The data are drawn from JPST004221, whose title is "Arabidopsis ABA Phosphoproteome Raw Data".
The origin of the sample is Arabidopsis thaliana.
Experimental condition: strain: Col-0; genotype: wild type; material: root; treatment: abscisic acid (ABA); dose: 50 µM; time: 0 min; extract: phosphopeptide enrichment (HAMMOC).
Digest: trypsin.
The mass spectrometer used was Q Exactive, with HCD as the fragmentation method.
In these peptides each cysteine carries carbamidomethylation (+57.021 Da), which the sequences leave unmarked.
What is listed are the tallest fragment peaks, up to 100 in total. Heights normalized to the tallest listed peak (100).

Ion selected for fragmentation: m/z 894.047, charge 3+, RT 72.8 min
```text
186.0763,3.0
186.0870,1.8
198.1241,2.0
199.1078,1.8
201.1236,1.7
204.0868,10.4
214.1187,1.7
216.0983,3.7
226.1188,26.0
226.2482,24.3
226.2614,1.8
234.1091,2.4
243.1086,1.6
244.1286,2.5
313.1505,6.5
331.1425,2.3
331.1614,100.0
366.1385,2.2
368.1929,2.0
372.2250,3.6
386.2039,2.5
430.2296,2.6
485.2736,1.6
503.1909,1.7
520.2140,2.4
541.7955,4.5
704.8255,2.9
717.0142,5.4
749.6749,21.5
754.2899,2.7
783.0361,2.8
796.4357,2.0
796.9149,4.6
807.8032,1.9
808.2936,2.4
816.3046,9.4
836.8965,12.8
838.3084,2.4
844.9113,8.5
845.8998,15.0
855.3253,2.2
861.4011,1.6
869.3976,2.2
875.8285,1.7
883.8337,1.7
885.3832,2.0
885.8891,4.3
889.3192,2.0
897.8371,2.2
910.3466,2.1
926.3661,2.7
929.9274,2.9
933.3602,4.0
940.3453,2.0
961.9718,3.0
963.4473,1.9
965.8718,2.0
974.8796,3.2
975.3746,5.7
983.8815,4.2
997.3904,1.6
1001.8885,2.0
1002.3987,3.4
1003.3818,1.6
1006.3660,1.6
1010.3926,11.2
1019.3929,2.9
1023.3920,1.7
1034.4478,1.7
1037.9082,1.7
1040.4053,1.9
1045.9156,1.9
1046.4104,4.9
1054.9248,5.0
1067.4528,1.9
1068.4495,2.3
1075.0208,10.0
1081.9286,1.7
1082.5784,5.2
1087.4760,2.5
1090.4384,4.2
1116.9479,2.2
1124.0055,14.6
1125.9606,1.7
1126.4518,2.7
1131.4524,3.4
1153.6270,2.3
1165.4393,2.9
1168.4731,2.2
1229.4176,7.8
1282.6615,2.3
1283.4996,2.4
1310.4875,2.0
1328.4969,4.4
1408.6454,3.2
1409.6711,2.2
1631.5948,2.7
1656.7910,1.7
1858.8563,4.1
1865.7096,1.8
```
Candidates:
1) GQGYNN[Deamidated]GYANQDSNM[Oxidation]YATAAAAVPGAS	fairly confident
Modifications: deamidation on N6 and oxidation on M15 | Theoretical neutral mass: 2679.1143 Da | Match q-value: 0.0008 | Precursor neutral mass: 2679.119 Da
Fragment matches: 234.1091 (y3 +GAS), 331.1614 (y4 +P), 430.2296 (y5 +V), 186.0870 (b2 +GQ), 243.1086 (b3 +G), 520.2140 (b5 +YN), 855.3253 (b8 +N[Deamidated]GY), 926.3661 (b9 +A), 1040.4053 (b10 +N), 1168.4731 (b11 +Q), 1283.4996 (b12 +D), 1631.5948 (b15 +SNM[Oxidation]), 1865.7096 (b17 +YA), 216.0983 (y3-H2O), 313.1505 (y4-H2O), 503.1909 (b5-NH3), 838.3084 (b8-NH3), 1023.3920 (b10-NH3), 214.1187 (internal-AAA), 226.1188 (internal-PGA), 244.1286 (internal-ATA)